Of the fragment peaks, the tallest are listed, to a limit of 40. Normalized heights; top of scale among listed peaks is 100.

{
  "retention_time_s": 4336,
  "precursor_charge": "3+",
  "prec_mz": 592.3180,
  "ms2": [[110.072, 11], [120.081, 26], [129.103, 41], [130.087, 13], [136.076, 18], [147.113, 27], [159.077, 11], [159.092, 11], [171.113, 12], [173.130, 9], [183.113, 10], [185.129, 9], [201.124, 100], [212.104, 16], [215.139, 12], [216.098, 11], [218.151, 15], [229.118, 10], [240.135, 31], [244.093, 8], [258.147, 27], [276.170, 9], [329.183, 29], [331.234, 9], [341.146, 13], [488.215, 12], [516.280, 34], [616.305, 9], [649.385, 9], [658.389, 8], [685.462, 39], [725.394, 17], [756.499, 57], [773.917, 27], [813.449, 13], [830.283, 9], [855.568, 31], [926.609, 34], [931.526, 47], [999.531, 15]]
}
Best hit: DLPNEFKPFENILAK 0.90
Mass error: +1.1 ppm; Intensity explained: 47%; Bond coverage: 6 of 14; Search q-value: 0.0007; Measured neutral mass: 1773.932 Da
Annotated peaks:
* 201.124 = a(2)
* 931.526 = y(8)
* 129.103 = y(1)-H2O
* 516.280 = y(13)^3
* 147.113 = y(1)
* 773.917 = y(13)^2
* 120.081 = imm(F)
* 725.394 = y(12)^2
* 218.151 = y(2)
* 341.146 = int. PNE
* 130.087 = y(1)-NH3
* 488.215 = int. PNEF
* 229.118 = b(2)
* 331.234 = y(3)
* 616.305 = int. PNEFK

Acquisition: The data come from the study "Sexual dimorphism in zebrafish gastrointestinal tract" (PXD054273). Sample: Danio rerio. Sample conditions: material: gastrointestinal tract. Proteins were subjected to digestion with trypsin. Instrument: Q Exactive HF (fragmentation by HCD).